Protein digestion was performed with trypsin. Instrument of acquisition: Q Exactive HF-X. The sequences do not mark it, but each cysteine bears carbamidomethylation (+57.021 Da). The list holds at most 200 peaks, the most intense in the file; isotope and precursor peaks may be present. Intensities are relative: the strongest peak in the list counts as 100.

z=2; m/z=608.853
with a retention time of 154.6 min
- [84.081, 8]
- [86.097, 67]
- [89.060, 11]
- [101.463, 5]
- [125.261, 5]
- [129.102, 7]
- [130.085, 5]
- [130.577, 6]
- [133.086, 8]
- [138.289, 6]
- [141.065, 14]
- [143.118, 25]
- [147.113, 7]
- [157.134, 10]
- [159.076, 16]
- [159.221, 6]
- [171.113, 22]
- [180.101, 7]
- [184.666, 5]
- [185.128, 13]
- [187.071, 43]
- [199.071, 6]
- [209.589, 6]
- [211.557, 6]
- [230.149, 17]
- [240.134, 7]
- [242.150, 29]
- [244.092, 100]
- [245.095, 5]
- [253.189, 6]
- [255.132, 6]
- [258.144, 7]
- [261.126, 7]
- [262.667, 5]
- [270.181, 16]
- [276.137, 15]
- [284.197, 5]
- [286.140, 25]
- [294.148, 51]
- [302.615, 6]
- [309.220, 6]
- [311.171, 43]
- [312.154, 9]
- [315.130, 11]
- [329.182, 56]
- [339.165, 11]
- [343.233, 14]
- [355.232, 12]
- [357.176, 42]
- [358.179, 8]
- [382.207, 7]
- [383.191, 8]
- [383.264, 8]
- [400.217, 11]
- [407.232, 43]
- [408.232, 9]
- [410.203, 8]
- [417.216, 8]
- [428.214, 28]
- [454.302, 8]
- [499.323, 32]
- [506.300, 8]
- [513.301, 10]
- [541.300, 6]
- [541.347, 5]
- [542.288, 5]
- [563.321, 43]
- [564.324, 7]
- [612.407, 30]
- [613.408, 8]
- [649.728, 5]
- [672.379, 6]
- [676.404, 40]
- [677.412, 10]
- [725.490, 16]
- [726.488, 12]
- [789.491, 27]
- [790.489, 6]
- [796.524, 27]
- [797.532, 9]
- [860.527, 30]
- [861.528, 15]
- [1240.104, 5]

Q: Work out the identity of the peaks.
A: y1 147.113; y2 294.148; y3 407.232; y4 506.300; y5 563.321; y6 676.404; y7 789.491; y8 860.527; b2 187.071; b3 244.092; b4 357.176; b5 428.214; b6 541.300; y1-H2O 129.102; y1-NH3 130.085; y2-CH4SO 230.149; y2-H2O 276.137; y3-CH4SO 343.233; y5-CH4SO 499.323; y6-CH4SO 612.407; y7-CH4SO 725.490; y8-CH4SO 796.524; b4-H2O 339.165; b5-H2O 410.203; a2 159.076; a4 329.182; a5 400.217; a6 513.301; internal-GL-CO 143.118; internal-LA-CO 157.134; internal-GL 171.113; internal-LA 185.128; internal-GLA 242.150; internal-LM[Oxidation] 261.126; internal-IGV 270.181; internal-IIG 284.197; internal-DGL 286.140; internal-GLAI 355.232; internal-IIGV 383.264; internal-GVLM[Oxidation] 417.216; immonium K-NH3 84.081; immonium L/I 86.097; b3 iso1 245.095; b4 iso1 358.179; y3 iso1 408.232; y5 iso1 564.324; y6-CH4SO iso1 613.408; y6 iso1 677.412; y7-CH4SO iso1 726.488; y7 iso1 790.489; y8-CH4SO iso1 797.532; y8 iso1 861.528

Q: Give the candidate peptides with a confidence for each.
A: ADGLAIIGVLM[Oxidation]K [firm, 99%]

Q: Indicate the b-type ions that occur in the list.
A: b2, b3, b4, b5 and b6.